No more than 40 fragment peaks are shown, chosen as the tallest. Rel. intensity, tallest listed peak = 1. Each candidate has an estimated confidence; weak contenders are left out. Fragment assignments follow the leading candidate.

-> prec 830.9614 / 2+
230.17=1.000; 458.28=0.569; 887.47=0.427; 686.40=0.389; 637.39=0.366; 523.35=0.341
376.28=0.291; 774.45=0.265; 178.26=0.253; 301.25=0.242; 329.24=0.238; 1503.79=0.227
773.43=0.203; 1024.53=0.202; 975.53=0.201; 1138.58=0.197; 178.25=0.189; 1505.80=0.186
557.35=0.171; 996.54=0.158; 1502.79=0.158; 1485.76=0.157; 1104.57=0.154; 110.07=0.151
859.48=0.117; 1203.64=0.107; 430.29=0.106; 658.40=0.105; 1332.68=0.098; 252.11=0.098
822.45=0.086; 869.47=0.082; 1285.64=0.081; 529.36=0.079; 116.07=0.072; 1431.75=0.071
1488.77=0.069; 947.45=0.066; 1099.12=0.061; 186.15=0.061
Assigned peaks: 376.28: y1, 523.35: y2, 637.39: y3, 774.45: y4, 975.53: y6, 1104.57: y7, 1203.64: y8, 1332.68: y9, 329.24: b1, 458.28: b2, 557.35: b3, 686.40: b4, 773.43: b5, 887.47: b6, 1024.53: b7, 1138.58: b8, 1285.64: b9, 869.47: b6-H2O, 301.25: a1, 430.29: a2, 529.36: a3, 658.40: a4, 859.48: a6, 996.54: a7, 822.45: p-NH3 2+, 252.11: NH internal, 110.07: imm(H), 230.17: cleaved tag
Possible sequences:
  [TMT6plex]-VEVESNHNFK[TMT6plex] (very strong, 99%)
Modified residues: a TMT 6/10/11-plex tag on the N-terminus and a TMT 6/10/11-plex tag on K10
Theoretical neutral mass: 1659.8986 Da
Bonds covered: 9 of 9
Protein: AAA ATPase (Dhaf_0648, B8FVS7)
Residues: 306-315
Precursor neutral mass: 1659.908 Da
Residues the ladder does not order: none

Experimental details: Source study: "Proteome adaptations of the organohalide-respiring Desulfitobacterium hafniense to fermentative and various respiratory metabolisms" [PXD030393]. Sample origin: Desulfitobacterium hafniense DCB-2. Conditions of this sample: strain: DCB-2; material: cells; extract: OFF-Gel peptide fraction; fraction: 05. The peptides come from proteins digested with trypsin. Instrument = Orbitrap Fusion Lumos; fragmentation = HCD.